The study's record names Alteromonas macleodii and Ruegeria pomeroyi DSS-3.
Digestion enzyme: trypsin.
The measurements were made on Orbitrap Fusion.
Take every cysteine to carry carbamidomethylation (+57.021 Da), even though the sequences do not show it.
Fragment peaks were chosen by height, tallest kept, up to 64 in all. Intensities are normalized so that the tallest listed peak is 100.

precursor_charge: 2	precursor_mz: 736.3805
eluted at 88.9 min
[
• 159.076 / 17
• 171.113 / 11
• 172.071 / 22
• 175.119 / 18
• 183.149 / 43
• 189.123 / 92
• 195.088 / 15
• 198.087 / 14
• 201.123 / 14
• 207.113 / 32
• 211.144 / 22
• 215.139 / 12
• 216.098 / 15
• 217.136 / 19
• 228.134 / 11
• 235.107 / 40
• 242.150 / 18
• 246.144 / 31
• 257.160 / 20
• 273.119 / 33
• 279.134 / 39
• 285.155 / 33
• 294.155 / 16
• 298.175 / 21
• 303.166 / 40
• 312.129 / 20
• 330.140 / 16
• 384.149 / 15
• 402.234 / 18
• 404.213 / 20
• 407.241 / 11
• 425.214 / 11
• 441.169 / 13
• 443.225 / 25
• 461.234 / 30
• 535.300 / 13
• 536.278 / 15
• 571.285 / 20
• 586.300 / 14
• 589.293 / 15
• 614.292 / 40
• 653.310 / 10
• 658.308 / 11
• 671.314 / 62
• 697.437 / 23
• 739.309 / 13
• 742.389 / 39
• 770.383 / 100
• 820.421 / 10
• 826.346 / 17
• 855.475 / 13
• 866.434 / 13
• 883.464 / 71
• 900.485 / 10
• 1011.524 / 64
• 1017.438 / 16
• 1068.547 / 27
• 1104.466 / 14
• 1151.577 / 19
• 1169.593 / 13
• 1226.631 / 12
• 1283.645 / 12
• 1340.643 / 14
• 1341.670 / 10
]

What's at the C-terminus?
It is leucine or isoleucine (L/I).

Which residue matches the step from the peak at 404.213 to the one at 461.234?
The gap equals 57.021 and corresponds to glycine (G), which has a residue mass of 57.021.

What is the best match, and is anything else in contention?
YALEHGVLQGTGGGL (confidence 99%)

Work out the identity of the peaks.
189.123 y2 | 246.144 y3 | 303.166 y4 | 404.213 y5 | 461.234 y6 | 589.293 y7 | 235.107 b2 | 614.292 b5 | 671.314 b6 | 770.383 b7 | 883.464 b8 | 1011.524 b9 | 1068.547 b10 | 1169.593 b11 | 1283.645 b13 | 171.113 y2-H2O | 228.134 y3-H2O | 285.155 y4-H2O | 443.225 y6-H2O | 571.285 y7-H2O | 1151.577 b11-H2O | 207.113 a2 | 586.300 a5 | 742.389 a7 | 855.475 a8 | 159.076 int GT | 172.071 int GGG | 195.088 int HG | 198.087 int GTG-H2O | 216.098 int GTG | 242.150 int LQ | 273.119 int GTGG | 294.155 int HGV | 407.241 int HGVL

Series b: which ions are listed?
b2, b5, b6, b7, b8, b9, b10, b11 and b13.

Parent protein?
DNA-binding response regulator, LuxR family (SPO2575, Q5LQB7, Ruegeria pomeroyi), residues 202 to 216.